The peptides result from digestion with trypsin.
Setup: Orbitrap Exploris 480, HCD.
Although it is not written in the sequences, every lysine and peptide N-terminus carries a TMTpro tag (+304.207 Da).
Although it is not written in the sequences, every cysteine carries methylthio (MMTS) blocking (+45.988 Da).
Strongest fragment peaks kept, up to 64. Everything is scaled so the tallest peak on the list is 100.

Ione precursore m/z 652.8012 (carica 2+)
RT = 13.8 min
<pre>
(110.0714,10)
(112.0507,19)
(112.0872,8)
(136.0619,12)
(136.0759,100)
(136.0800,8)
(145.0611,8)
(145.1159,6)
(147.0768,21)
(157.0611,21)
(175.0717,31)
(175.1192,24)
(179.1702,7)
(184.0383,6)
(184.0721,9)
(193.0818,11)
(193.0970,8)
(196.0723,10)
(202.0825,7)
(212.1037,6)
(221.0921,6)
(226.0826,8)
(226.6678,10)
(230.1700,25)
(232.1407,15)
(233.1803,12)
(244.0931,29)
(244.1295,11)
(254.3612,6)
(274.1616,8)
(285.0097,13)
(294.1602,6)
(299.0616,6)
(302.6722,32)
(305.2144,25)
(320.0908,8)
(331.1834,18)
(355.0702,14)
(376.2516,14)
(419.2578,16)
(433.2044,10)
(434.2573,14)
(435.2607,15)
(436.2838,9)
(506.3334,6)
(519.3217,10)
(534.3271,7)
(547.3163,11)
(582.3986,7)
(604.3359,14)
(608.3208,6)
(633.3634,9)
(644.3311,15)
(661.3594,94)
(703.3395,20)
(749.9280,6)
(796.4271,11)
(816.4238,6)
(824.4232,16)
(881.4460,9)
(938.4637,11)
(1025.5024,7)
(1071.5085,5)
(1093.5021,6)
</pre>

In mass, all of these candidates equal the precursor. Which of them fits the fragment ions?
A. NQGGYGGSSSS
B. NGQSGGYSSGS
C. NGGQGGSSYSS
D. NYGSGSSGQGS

A; NQGGYGGSSSS.

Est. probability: 99%
Annotated peaks:
ion	m/z
Y immonium	136.0759
y(2)-18	175.0717
int GGS-18	184.0721
y(2)	193.0818
int GGS	202.0825
whole tag	305.2144
b(1)	419.2578
a(2)	519.3217
b(2)	547.3163
b(3)	604.3359
a(4)	633.3634
b(4)-17	644.3311
b(4)	661.3594
a(5)	796.4271
b(5)	824.4232
b(6)	881.4460
b(7)	938.4637
b(8)	1025.5024